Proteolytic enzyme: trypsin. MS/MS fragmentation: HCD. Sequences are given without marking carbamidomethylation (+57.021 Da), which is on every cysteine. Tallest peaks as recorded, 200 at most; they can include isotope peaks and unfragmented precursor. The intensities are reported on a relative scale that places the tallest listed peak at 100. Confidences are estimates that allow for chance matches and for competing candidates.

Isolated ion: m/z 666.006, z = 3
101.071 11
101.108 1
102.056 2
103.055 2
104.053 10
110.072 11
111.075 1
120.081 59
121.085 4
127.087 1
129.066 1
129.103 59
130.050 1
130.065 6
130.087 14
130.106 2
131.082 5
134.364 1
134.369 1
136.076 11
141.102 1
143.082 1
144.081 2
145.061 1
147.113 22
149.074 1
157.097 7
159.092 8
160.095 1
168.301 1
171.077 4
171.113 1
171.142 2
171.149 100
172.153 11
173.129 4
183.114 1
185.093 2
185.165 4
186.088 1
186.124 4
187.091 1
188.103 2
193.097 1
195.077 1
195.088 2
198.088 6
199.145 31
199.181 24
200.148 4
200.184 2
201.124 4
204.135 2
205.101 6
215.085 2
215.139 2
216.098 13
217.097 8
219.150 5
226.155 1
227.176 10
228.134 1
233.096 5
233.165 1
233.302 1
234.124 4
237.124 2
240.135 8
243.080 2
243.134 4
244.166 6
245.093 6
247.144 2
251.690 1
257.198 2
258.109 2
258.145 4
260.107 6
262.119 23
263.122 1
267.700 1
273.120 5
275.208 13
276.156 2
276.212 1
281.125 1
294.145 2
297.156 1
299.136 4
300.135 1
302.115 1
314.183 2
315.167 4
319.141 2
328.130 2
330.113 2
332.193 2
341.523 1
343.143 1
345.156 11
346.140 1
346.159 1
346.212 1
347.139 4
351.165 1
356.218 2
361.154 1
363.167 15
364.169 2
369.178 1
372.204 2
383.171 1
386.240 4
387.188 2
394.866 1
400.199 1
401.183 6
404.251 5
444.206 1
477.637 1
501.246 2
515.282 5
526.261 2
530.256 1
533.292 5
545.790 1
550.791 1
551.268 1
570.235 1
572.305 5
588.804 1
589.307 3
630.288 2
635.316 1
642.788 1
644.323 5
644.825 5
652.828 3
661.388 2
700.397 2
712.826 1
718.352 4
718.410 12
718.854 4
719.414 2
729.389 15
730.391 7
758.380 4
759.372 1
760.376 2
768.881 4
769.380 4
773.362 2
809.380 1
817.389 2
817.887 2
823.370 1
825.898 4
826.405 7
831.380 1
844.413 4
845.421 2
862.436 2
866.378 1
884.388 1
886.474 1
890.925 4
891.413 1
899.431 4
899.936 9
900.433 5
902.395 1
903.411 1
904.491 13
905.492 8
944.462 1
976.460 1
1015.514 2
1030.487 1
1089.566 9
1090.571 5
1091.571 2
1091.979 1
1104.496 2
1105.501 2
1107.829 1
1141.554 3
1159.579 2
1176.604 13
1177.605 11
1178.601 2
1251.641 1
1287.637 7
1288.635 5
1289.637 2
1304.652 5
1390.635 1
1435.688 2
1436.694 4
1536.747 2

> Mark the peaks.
[(147.113, "y1"), (275.208, "y2"), (404.251, "y3"), (533.292, "y4"), (661.388, "y5"), (718.410, "y6"), (904.491, "y7"), (1089.566, "y9"), (1176.604, "y10"), (588.804, "y10²⁺"), (1304.652, "y11"), (652.828, "y11²⁺"), (1435.688, "y12"), (718.352, "y12²⁺"), (1536.747, "y13"), (768.881, "y13²⁺"), (825.898, "y14²⁺"), (899.431, "y15²⁺"), (199.145, "b2"), (346.212, "b3"), (129.103, "y1-H2O"), (130.087, "y1-NH3"), (257.198, "y2-H2O"), (386.240, "y3-H2O"), (515.282, "y4-H2O"), (258.145, "y4-H2O²⁺"), (700.397, "y6-H2O"), (886.474, "y7-H2O"), (1015.514, "y8-NH3"), (1159.579, "y10-NH3"), (1287.637, "y11-NH3"), (644.323, "y11-NH3²⁺"), (760.376, "y13-NH3²⁺"), (817.389, "y14-NH3²⁺"), (890.925, "y15-NH3²⁺"), (171.149, "a2"), (145.061, "internal-SG"), (186.088, "internal-GQ"), (186.124, "internal-GK"), (188.103, "internal-NT-CO"), (198.088, "internal-NT-H2O"), (205.101, "internal-TM-CO"), (215.085, "internal-TM-H2O"), (216.098, "internal-NT"), (219.150, "internal-VF-CO"), (233.096, "internal-TM"), (234.124, "internal-FN-CO"), (247.144, "internal-VF"), (260.107, "internal-MQ"), (262.119, "internal-FN"), (273.120, "internal-QSG"), (297.156, "internal-GKE-H2O"), (315.167, "internal-GKE"), (343.143, "internal-TMQ-H2O"), (345.156, "internal-FNT-H2O"), (347.139, "internal-NTM"), (361.154, "internal-TMQ"), (363.167, "internal-FNT"), (369.178, "internal-KEE-H2O"), (372.204, "internal-WGK"), (387.188, "internal-KEE"), (444.206, "internal-GKEE"), (501.246, "internal-WGKE"), (101.071, "imm Q"), (101.108, "imm K"), (102.056, "imm E"), (104.053, "imm M"), (120.081, "imm F"), (159.092, "imm W"), (121.085, "imm F isotope"), (160.095, "imm W isotope"), (172.153, "a2 isotope"), (200.148, "b2 isotope"), (263.122, "internal-FN isotope"), (276.212, "y2 isotope"), (346.159, "internal-FNT-H2O isotope"), (364.169, "internal-FNT isotope"), (644.825, "y11-NH3²⁺ isotope"), (718.854, "y12²⁺ isotope"), (719.414, "y6 isotope"), (769.380, "y13²⁺ isotope"), (817.887, "y14-NH3²⁺ isotope"), (826.405, "y14²⁺ isotope"), (899.936, "y15²⁺ isotope"), (900.433, "y15²⁺ 2nd isotope"), (905.492, "y7 isotope"), (1090.571, "y9 isotope"), (1091.571, "y9 2nd isotope"), (1177.605, "y10 isotope"), (1178.601, "y10 2nd isotope"), (1288.635, "y11-NH3 isotope"), (1289.637, "y11-NH3 2nd isotope"), (1436.694, "y12 isotope")]

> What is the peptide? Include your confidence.
* VVFNTMQSGQWGKEEKK | very high, 99%

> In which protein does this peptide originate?
Galectin-4 (Lgals4, Q8K419), residues 74 to 90.

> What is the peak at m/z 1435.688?
The signal at m/z 1435.688 is annotated y12: the last 12 residues (MQSGQWGKEEKK), charge 1+.

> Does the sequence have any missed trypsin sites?
2, on the C-terminal side of K13 and K16.

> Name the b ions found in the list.
b2 and b3.